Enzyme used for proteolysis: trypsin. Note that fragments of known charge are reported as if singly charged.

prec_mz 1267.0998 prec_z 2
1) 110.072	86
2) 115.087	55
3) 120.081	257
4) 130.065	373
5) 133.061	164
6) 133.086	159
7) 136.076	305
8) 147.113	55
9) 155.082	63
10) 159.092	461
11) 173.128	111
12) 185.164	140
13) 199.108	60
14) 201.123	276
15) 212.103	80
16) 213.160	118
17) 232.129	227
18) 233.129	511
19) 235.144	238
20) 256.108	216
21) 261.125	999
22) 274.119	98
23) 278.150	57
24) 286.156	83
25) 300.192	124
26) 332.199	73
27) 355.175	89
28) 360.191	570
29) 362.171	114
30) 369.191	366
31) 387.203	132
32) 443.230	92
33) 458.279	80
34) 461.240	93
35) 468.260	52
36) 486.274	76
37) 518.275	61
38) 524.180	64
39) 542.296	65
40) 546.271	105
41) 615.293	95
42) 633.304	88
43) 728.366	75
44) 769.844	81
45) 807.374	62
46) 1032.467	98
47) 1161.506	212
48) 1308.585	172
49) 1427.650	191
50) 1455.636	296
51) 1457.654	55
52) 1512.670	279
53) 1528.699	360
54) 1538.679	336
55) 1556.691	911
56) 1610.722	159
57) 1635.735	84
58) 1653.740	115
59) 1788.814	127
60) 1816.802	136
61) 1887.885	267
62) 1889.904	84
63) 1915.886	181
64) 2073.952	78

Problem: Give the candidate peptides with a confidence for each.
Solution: YVEEERPEEFFTPYVWSLVN (confidence 99%)

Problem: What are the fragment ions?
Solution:
F immonium	120.08
y1	133.06
Y immonium	136.08
W immonium	159.09
y2	232.13
a2	235.14
int. SLV	300.19
int. PYV	360.19
int. TPY	362.17
int. WSL-H2O	369.19
int. WSL	387.20
int. TPYV	461.24
int. VWSL	486.27
int. PYVW	546.27
int. PYVWS	633.30
b12-H2O++	769.84
b8	1032.47
b9	1161.51
b10	1308.59
a11	1427.65
b11	1455.64
a12	1528.70
b12-H2O	1538.68
b12	1556.69
b13-H2O	1635.74
b13	1653.74
a14	1788.81
b14	1816.80
a15	1887.89
b15	1915.89

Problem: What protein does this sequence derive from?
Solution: Dymeclin (LOC118279635, A0A9R0E553, Spodoptera frugiperda), residues 683 to 702.

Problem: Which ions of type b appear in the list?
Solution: b8, b9, b10, b11, b12, b13, b14 and b15.

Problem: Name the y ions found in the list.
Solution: y1 and y2.